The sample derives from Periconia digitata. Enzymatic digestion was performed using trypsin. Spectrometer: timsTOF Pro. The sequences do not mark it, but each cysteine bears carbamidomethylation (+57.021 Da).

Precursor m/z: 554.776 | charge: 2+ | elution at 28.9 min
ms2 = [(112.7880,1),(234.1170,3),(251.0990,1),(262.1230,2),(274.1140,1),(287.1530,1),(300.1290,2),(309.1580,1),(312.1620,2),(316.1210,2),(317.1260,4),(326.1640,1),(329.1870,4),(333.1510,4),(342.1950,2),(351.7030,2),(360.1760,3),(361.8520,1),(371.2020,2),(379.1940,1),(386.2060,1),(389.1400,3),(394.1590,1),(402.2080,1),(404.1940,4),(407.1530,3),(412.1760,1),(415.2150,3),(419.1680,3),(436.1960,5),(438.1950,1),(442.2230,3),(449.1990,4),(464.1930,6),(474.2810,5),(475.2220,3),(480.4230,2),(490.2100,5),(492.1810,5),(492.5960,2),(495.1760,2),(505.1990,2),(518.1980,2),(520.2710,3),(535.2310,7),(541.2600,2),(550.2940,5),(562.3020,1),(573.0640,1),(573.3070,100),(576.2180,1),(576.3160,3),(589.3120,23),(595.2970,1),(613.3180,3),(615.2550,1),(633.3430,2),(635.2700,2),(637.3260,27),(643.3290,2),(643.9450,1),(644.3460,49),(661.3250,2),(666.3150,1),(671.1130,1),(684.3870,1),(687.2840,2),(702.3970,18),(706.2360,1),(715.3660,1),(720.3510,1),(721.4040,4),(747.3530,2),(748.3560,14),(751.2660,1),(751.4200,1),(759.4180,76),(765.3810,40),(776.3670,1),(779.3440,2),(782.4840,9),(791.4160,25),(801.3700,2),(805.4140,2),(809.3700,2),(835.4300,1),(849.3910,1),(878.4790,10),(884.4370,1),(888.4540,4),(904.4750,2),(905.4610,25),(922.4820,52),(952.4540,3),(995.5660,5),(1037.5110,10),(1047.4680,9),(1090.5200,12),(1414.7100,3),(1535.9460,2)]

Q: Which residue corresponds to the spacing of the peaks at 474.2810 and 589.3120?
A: The residue matching the gap of 115.0310 is aspartate (D), residue mass 115.0269.

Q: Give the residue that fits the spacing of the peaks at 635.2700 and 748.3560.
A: Between the peaks lies a gap of 113.0860, matching leucine or isoleucine (L/I), for which the residue mass is 113.0841.

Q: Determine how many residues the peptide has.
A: Its length is 10 residues.

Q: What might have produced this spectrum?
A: ADYGLDLVDK [0.99]

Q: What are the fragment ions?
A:
351.7030,y6^2
371.2020,y7-18^2
389.1400,b4-18
407.1530,b4
449.1990,int(DYGL)
474.2810,y4
589.3120,y5
635.2700,b6
684.3870,y6-18
702.3970,y6
720.3510,a7
748.3560,b7
759.4180,y7
904.4750,y8-18
905.4610,y8-17
922.4820,y8
1037.5110,y9